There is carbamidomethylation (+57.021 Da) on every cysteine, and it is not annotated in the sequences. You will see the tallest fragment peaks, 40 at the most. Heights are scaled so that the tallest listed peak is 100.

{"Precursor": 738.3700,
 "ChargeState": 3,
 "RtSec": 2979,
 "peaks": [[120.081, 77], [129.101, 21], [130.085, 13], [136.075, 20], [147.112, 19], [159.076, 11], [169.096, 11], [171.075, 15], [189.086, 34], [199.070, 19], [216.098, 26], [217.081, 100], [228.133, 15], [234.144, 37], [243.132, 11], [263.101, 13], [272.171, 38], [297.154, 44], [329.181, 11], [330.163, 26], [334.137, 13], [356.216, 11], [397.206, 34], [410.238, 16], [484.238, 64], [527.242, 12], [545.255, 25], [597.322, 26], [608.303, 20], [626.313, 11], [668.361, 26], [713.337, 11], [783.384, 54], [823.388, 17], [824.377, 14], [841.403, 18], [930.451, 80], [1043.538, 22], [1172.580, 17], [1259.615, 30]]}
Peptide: SEINTPAQISELFDAISYSK (99%)
Mods: none; Molecular formula: C98H153N23O35; Calculated mass: 2212.0899 Da; Mass error: -0.8 ppm; Bonds covered: 16 of 19; Protein's organism: Homo sapiens; Neutral mass: 2212.088 Da
What each peak is: 120.081 (immonium F), 129.101 (y1-H2O), 130.085 (y1-NH3), 136.075 (immonium Y), 147.112 (y1), 169.096 (PA internal), 189.086 (a2), 199.070 (b2-H2O), 216.098 (NT internal), 217.081 (b2), 228.133 (IN internal), 234.144 (y2), 243.132 (EI internal), 263.101 (FD internal), 297.154 (PAQ internal), 329.181 (INT internal), 330.163 (b3), 334.137 (FDA internal), 397.206 (y3), 410.238 (PAQI internal), 484.238 (y4), 527.242 (b5-H2O), 545.255 (b5), 597.322 (y5), 626.313 (PAQISE internal), 668.361 (y6), 713.337 (b7), 783.384 (y7), 823.388 (b8-H2O), 824.377 (b8-NH3), 841.403 (b8), 930.451 (y8), 1043.538 (y9), 1172.580 (y10), 1259.615 (y11)

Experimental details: Sample origin: Homo sapiens. Recorded for this sample: material: urine; clinical group: healthy; extract: protein fraction (ultrafiltration retentate, digested); fraction: fraction 3-5; method: LC-MS/MS, Q Exactive. For these spectra the fragmentation method was HCD.